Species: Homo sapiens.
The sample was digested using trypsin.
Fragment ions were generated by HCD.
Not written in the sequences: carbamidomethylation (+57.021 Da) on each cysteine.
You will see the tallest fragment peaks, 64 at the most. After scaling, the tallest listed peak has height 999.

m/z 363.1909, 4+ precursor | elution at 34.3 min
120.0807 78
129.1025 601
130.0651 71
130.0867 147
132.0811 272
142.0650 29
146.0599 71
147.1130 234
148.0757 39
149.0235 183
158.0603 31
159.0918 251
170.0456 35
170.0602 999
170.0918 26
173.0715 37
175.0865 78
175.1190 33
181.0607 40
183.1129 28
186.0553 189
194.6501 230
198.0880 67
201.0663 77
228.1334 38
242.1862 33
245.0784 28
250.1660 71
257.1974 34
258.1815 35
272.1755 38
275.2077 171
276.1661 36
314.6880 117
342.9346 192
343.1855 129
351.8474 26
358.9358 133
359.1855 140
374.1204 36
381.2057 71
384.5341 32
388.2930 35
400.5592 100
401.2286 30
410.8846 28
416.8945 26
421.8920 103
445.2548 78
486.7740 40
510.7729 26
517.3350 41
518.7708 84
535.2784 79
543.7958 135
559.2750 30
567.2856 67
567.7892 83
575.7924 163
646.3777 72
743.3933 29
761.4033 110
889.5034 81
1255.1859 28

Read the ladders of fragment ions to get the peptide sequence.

The precursor ion (m/z 363.1909, charge 4+) has a neutral mass of 1448.734 Da.

The y ions, taken from the C-terminus, build up from water plus a proton (19.018):
y1 147.1130: +128.0952 = K
y2 275.2077: +128.0947 = K
y3 388.2930: +113.0853 = L/I
y4 517.3350: +129.0420 = E
y5 646.3777: +129.0427 = E
y6 761.4033: +115.0256 = D
y7 889.5034: +128.1001 = K
Gap from the last y ion to MH+: 560.24 = a gap, not read here

What the steps support is [560.24 Da]KDEELKK; they leave the rest open. Read L as L or I.

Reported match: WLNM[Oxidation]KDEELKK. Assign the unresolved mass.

WLNM[Oxidation] weighs 560.242, for the gap of 560.24.
Calculated mass 1448.733 Da; observed 1448.734 Da.

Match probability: 0.99
Fragment ions:
| m/z | ion |
|---|---|
| 147.1130 | y1 |
| 275.2077 | y2 |
| 388.2930 | y3 |
| 194.6501 | y3++ |
| 517.3350 | y4 |
| 646.3777 | y5 |
| 761.4033 | y6 |
| 381.2057 | y6++ |
| 889.5034 | y7 |
| 445.2548 | y7++ |
| 518.7708 | y8++ |
| 575.7924 | y9++ |
| 421.8920 | y10+++ |
| 129.1025 | y1-H2O |
| 130.0867 | y1-NH3 |
| 257.1974 | y2-H2O |
| 258.1815 | y2-NH3 |
| 250.1660 | y4-H2O++ |
| 314.6880 | y5-H2O++ |
| 743.3933 | y6-H2O |
| 486.7740 | y8-CH4SO++ |
| 543.7958 | y9-CH4SO++ |
| 567.2856 | y9-NH3++ |
| 272.1755 | a2 |
| 358.9358 | parent-NH3++++ |
| 374.1204 | int. DEE |
| 159.0918 | imm W |
| 359.1855 | parent-NH3++++ isotope |
| 567.7892 | y9-NH3++ isotope |